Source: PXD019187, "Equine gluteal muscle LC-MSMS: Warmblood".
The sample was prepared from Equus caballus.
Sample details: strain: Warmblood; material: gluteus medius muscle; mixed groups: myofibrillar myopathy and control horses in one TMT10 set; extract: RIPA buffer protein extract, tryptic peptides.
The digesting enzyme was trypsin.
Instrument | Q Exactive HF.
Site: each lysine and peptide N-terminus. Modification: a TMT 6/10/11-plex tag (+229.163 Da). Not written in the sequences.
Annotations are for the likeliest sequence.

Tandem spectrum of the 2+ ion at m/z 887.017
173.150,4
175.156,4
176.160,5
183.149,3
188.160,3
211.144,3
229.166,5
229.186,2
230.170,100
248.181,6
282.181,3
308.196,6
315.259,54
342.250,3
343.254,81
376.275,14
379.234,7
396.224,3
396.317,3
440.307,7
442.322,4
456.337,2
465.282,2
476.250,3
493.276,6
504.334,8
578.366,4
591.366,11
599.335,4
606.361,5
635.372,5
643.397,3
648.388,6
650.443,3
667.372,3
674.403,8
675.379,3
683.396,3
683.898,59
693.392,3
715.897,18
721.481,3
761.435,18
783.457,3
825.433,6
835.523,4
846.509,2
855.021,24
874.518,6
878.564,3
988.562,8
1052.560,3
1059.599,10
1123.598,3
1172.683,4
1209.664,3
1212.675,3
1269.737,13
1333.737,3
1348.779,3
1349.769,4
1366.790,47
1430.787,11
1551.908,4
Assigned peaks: y1 +K 376.275; y2 +Q 504.334; y3 +S 591.366; y5 +SM[+15.9949] 825.433; y7 +NL 1052.560; y8 +A 1123.598; y10 +PL 1333.737; y10++ 667.372; y11 +P 1430.787; y11++ 715.897; b1 +L 343.254; b2 +P 440.307; b4 +PL 650.443; b5 +A 721.481; b6 +N 835.523; y4-CH4SO 674.403; y5-CH4SO 761.435; y6-CH4SO 874.518; y7-CH4SO 988.562; y8-CH4SO 1059.599; y9-CH4SO 1172.683; y10-CH4SO 1269.737; y10-CH4SO++ 635.372; y11-CH4SO 1366.790; y11-CH4SO++ 683.898; a1 315.259; parent-CH4SO++ 855.021; int PLA 282.181; int PPL 308.196; int PPLA 379.234; int PLAN 396.224; int PPLAN 493.276; int PPLANL 606.361; tag ion 230.170
Call: LPPLANLSM[+15.9949]SQK (0.99)
Mods: oxidation on M9
Elemental formula: C73[13C]8H139N17[15N]2O22S
Monoisotopic mass: 1772.0272 Da
Matched intensity: 84%
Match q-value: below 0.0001
Neutral mass: 1772.019 Da
Order not fixed by the main ion series: P3-L4, S8-M9